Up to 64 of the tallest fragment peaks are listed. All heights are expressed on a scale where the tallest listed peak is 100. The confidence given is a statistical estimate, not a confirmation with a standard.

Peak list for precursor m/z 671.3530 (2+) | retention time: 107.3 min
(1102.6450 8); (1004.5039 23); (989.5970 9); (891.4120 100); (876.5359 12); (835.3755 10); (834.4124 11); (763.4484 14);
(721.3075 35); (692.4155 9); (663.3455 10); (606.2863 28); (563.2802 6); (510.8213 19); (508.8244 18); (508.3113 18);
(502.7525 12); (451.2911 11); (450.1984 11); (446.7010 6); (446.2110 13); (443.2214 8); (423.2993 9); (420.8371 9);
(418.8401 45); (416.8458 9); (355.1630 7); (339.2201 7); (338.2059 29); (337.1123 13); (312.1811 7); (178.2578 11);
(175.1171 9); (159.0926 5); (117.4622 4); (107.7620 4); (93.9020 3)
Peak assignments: 891.41 y7; 721.31 y5; 338.21 b3; 606.29 y4; 1004.50 y8; 508.31 b5; 446.21 y7^2+; 502.75 y8^2+; 451.29 b4; 175.12 y1; 423.30 a4; 443.22 y3; 312.18 y2
Candidates, best first:
  [-17.0265]-QLLLGLDYMHR - near certain
Modified residues: cyclisation to pyroglutamate on the N-terminus
Bonds covered: 8 of 10
Neutral mass: 1340.691 Da

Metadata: Sample details: organism: Saccharomyces cerevisiae. Digest: trypsin. Dissociation method: HCD.